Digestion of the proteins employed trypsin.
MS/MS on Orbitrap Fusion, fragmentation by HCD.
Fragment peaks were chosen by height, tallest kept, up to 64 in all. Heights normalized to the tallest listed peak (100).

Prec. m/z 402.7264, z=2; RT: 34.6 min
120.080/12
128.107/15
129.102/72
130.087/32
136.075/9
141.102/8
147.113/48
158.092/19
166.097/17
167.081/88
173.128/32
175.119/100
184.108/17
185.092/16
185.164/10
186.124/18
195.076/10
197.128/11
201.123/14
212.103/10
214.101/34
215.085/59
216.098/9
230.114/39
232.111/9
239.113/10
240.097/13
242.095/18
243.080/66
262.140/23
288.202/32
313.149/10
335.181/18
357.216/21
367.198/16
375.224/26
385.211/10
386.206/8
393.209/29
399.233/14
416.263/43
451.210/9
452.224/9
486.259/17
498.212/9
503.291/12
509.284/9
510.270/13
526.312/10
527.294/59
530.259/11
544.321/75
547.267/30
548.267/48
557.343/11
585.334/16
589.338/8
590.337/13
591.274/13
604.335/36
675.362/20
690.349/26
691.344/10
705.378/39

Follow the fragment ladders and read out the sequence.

Precursor neutral mass is 803.438 Da (m/z 402.7264, charge state 2+).

y ions read from the C-terminal end; the starting point is water plus a proton (19.018):
y1 147.113: +128.095 = K
y2 262.140: +115.027 = D
y3 375.224: +113.084 = L/I
y4 503.291: +128.067 = Q
y5 604.335: +101.044 = T
y6 705.378: +101.043 = T
What remains between the final y ion and the whole peptide (MH+)? 99.07 = V

The peptide in the match is VTTQIDK, at 803.439 Da by calculation. Caveat: nothing in these steps tells L from I.

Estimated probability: 0.99
Fragment annotation:
129.102,y1-H2O
130.087,y1-NH3
147.113,y1
173.128,a2
201.123,b2
262.140,y2
357.216,y3-H2O
375.224,y3
486.259,y4-NH3
503.291,y4
604.335,y5
705.378,y6